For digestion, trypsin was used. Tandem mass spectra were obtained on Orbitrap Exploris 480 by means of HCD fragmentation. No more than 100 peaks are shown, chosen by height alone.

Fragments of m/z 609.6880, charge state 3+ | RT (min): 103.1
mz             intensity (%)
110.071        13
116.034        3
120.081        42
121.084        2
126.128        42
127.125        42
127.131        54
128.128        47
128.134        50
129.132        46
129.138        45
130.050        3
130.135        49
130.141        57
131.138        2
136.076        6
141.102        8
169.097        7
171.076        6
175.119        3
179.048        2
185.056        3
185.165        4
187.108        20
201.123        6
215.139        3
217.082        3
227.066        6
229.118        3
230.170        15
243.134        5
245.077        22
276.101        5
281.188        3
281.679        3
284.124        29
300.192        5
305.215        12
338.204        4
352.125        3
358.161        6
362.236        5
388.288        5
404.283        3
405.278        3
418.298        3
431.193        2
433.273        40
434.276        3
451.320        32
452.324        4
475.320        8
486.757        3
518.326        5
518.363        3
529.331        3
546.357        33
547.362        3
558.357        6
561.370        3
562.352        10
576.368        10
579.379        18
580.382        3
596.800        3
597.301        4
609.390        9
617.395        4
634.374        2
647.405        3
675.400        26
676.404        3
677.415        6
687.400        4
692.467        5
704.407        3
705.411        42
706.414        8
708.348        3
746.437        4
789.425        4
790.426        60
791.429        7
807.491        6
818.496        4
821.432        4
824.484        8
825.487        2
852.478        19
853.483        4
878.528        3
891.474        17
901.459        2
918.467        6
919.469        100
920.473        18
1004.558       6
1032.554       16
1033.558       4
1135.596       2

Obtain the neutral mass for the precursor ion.
1826.042 Da, obtained as 3 × (m/z − 1.00728).

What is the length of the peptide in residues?
The peptide has 11 residues.

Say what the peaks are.
451.320 (y1 +K(+304.21)), 579.379 (y2 +Q), 692.467 (y3 +L), 807.491 (y4 +D), 878.528 (y5 +A), 362.236 (b1 +(+304.21)-G), 475.320 (b2 +L), 576.368 (b3 +T), 705.411 (b4 +E), 852.478 (b5 +F), 1135.596 (b8 +PAD), 561.370 (y2-H2O), 562.352 (y2-NH3), 281.679 (y2-NH3²⁺), 558.357 (b3-H2O), 687.400 (b4-H2O), 677.415 (a4), 824.484 (a5), 284.124 (int. PAD), 431.193 (int. FPAD), 120.081 (immonium F), 305.215 (whole tag), 126.128 (reporter), 127.125 (reporter), 127.131 (reporter), 128.128 (reporter), 128.134 (reporter), 129.132 (reporter), 129.138 (reporter), 130.135 (reporter), 130.141 (reporter), 131.138 (reporter), 121.084 (immonium F isotope), 452.324 (y1 isotope), 580.382 (y2 isotope), 706.414 (b4 isotope), 825.487 (a5 isotope), 853.483 (b5 isotope)

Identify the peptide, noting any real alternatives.
(+304.21)-GLTEFPADLQK(+304.21)
Conf.: confident